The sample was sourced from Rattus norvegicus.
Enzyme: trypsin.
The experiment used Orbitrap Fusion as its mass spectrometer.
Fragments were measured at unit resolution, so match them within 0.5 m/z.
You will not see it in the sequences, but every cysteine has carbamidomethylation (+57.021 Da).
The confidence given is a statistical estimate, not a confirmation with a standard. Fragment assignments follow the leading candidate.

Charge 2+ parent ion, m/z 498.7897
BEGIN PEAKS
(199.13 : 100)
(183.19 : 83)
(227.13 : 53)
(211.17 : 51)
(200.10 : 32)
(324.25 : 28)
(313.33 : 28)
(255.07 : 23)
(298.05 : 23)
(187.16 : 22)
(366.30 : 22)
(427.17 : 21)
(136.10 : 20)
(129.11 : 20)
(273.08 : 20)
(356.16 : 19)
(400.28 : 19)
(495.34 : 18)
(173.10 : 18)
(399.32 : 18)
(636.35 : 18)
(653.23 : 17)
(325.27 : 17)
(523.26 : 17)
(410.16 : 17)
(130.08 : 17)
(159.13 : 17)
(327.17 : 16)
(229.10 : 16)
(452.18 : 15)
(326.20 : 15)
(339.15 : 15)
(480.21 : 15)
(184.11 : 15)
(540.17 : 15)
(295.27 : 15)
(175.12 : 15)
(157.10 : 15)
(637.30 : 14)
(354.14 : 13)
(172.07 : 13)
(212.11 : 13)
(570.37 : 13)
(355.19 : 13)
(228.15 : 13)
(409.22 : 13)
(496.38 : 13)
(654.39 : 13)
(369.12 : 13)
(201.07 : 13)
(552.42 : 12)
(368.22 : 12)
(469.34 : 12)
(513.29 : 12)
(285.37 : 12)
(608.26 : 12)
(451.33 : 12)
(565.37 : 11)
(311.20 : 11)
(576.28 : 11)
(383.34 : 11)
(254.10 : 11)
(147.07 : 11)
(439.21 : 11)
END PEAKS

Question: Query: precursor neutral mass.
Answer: 995.565 Da; that is (m/z − 1.00728) times 2.

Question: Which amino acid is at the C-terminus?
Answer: That is proline (P).

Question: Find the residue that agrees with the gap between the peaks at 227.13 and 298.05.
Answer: A residue mass of 71.04, that of alanine (A), matches the observed gap of 70.92.

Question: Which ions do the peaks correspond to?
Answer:
  199.13 a2
  227.13 b2
  211.17 y2-H2O
  298.05 b3
  427.17 y4
  495.34 b5-H2O
  399.32 b4
  229.10 y2
  570.37 b6
  513.29 b5

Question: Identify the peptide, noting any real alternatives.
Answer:
- LLATNGTPLP, probability 0.99

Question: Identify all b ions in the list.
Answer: b2, b3, b4, b5 and b6.